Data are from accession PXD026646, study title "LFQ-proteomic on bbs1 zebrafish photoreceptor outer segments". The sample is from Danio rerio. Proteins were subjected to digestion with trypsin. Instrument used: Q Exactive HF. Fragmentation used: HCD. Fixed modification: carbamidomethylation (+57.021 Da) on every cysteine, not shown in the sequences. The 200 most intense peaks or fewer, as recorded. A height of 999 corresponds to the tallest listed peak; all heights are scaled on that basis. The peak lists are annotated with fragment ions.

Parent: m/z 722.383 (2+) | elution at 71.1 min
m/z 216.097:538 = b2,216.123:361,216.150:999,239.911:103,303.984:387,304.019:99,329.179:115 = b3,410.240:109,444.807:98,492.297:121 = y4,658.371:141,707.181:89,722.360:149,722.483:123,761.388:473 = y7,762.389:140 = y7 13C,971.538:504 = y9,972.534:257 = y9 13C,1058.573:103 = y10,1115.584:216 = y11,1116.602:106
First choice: SQLGSPIPGDVAFR
Conf.: probable, 90%
Modifications: none | Molecular formula: C64H102N18O20 | Share of listed intensity explained: 47% | Bond coverage: 6 of 13 | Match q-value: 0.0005 | From protein: Acyl-coenzyme A diphosphatase NUDT19 isoform X1 (nudt19, A0AC58G0J5) | Protein positions: 115-128 | Species: Danio rerio